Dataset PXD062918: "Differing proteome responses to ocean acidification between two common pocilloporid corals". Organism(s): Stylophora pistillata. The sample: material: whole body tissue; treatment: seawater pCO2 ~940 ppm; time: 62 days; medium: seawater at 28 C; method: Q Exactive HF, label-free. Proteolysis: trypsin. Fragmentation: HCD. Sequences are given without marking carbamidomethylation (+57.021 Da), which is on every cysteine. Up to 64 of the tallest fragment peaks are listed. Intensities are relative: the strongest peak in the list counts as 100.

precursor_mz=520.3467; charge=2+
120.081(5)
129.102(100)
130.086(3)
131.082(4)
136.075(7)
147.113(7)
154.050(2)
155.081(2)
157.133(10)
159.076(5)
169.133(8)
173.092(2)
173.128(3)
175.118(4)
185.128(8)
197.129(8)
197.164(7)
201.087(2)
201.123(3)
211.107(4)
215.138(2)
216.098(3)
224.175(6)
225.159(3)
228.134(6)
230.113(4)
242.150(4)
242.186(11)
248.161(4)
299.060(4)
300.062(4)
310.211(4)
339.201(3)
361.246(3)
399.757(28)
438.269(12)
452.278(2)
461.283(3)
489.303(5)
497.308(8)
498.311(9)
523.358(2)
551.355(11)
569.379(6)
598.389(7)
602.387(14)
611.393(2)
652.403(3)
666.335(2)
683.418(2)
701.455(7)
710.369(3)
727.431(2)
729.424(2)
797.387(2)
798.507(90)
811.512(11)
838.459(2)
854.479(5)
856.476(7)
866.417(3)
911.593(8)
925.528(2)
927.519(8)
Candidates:
#1 KLPVLQITK (prob. 0.99)
Mods: none
Calculated mass: 1038.6801 Da
Explained intensity: 61%
Cleavages seen: 8 of 8
Observed mass: 1038.679 Da
Stretches of unproven order: none
Peak identities:
120.081(5) (n/a)
129.102(100) (y1-H2O)
130.086(3) (y1-NH3)
131.082(4) (n/a)
136.075(7) (n/a)
147.113(7) (y1)
154.050(2) (n/a)
155.081(2) (n/a)
157.133(10) (n/a)
159.076(5) (n/a)
169.133(8) (n/a)
173.092(2) (n/a)
173.128(3) (n/a)
175.118(4) (n/a)
185.128(8) (n/a)
197.129(8) (n/a)
197.164(7) (n/a)
201.087(2) (n/a)
201.123(3) (n/a)
211.107(4) (n/a)
215.138(2) (n/a)
216.098(3) (n/a)
224.175(6) (b2-H2O)
225.159(3) (b2-NH3)
228.134(6) (n/a)
230.113(4) (n/a)
242.150(4) (n/a)
242.186(11) (b2)
248.161(4) (y2)
299.060(4) (n/a)
300.062(4) (n/a)
310.211(4) (internal-LPV)
339.201(3) (n/a)
361.246(3) (y3)
399.757(28) (y7 2+)
438.269(12) (internal-PVLQ)
452.278(2) (n/a)
461.283(3) (n/a)
489.303(5) (y4)
497.308(8) (n/a)
498.311(9) (n/a)
523.358(2) (n/a)
551.355(11) (internal-PVLQI)
569.379(6) (n/a)
598.389(7) (n/a)
602.387(14) (y5)
611.393(2) (n/a)
652.403(3) (internal-PVLQIT)
666.335(2) (n/a)
683.418(2) (n/a)
701.455(7) (y6)
710.369(3) (n/a)
727.431(2) (n/a)
729.424(2) (n/a)
797.387(2) (n/a)
798.507(90) (y7)
811.512(11) (n/a)
838.459(2) (n/a)
854.479(5) (n/a)
856.476(7) (n/a)
866.417(3) (n/a)
911.593(8) (y8)
925.528(2) (n/a)
927.519(8) (n/a)